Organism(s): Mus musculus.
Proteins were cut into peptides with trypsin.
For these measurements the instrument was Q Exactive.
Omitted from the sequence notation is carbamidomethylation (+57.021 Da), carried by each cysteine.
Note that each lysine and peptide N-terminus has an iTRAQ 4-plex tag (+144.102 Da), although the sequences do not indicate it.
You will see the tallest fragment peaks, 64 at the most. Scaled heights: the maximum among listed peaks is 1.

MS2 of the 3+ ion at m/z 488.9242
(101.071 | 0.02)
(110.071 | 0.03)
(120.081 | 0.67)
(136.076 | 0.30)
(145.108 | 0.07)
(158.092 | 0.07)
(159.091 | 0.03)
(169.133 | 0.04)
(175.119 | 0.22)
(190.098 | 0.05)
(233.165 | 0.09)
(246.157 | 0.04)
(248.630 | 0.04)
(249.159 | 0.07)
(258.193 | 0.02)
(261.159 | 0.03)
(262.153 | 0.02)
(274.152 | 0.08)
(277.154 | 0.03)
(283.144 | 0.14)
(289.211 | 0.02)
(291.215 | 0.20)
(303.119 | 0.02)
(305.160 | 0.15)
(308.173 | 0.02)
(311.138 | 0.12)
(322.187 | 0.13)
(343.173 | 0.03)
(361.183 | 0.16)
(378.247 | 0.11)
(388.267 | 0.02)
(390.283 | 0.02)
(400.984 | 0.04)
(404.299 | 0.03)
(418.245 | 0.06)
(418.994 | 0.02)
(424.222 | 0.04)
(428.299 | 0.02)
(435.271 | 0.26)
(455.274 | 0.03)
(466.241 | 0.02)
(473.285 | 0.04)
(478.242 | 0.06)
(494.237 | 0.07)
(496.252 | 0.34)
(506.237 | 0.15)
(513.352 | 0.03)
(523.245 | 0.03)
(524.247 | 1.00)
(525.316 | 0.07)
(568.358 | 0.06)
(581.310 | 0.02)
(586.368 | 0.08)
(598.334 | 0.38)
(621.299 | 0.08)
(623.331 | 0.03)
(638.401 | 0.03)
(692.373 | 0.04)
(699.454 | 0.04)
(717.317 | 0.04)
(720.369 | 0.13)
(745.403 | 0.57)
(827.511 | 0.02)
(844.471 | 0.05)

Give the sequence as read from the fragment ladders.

Neutral mass 1463.751 Da (precursor m/z 488.9242, 3+).

y ladder (C-terminus first), start = water + proton (19.018):
y1 175.119: +156.101 = R
y2 322.187: +147.068 = F
y3 435.271: +113.084 = L/I
y4 598.334: +163.063 = Y
y5 745.403: +147.069 = F
y6 844.471: +99.068 = V
Between the last y ion and the whole peptide (MH+): 620.29 = a gap, not read here

b series (read from the N-terminus; start 1.007, a proton):
b1 274.152: +273.145 = E with the terminal +144.10
b2 361.183: +87.031 = S
b3 524.247: +163.064 = Y
b4 621.299: +97.052 = P
b5 720.369: +99.070 = V

The matched peptide is ESYPVFYLFR, calculated mass 1463.757 Da. Caveat: nothing in these steps tells L from I.

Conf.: confident
Identified fragments: {"175.119": "y1", "322.187": "y2", "435.271": "y3", "598.334": "y4", "745.403": "y5", "844.471": "y6", "274.152": "b1", "361.183": "b2", "524.247": "b3", "621.299": "b4", "720.369": "b5", "158.092": "y1-NH3", "305.160": "y2-NH3", "418.245": "y3-NH3", "581.310": "y4-NH3", "343.173": "b2-H2O", "506.237": "b3-H2O", "246.157": "a1", "496.252": "a3", "692.373": "a5", "233.165": "internal LF-CO", "249.159": "internal YL-CO", "261.159": "internal LF", "277.154": "internal YL", "283.144": "internal FY-CO", "311.138": "internal FY", "424.222": "internal FYL", "120.081": "imm F", "136.076": "imm Y", "145.108": "cleaved tag"}